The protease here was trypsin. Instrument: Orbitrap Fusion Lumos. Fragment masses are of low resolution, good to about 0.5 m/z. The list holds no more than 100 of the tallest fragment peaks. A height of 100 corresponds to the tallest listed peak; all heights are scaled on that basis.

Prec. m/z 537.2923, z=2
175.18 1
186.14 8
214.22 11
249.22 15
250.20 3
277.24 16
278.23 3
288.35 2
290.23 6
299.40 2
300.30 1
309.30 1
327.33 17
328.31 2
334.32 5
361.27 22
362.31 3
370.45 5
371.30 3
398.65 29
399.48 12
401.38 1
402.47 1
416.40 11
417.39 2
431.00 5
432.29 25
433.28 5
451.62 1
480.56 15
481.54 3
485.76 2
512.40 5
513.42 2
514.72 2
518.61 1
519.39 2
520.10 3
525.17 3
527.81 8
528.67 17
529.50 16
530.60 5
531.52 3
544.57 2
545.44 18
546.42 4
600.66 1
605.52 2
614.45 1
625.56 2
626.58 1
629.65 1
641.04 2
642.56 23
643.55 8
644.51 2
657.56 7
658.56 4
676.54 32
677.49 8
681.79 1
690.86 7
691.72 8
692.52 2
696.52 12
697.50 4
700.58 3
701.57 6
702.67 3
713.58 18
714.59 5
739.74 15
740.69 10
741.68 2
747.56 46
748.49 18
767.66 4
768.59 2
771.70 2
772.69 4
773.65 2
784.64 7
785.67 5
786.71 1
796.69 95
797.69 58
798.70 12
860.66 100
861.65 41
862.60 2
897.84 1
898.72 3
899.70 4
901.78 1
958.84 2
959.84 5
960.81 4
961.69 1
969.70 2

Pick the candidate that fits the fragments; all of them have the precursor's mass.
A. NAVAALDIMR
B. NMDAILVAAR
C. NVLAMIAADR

(C)
For the b and y ions, the match counts are 6 for A, 12 for B and 19 for C.

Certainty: near certain
Annotated peaks: 186.14 a2, 214.22 b2, 290.23 y2, 327.33 b3, 361.27 y3, 362.31 y3+i, 370.45 a4, 432.29 y4, 433.28 y4+i, 480.56 y9²⁺, 512.40 b5-NH3, 528.67 precursor-H2O²⁺, 545.44 y5, 546.42 y5+i, 625.56 b6-NH3, 642.56 b6, 643.55 b6+i, 676.54 y6, 677.49 y6+i, 696.52 b7-NH3, 697.50 b7-NH3+i, 713.58 b7, 714.59 b7+i, 747.56 y7, 748.49 y7+i, 767.66 b8-NH3, 768.59 b8-NH3+i, 784.64 b8, 860.66 y8, 861.65 y8+i, 899.70 b9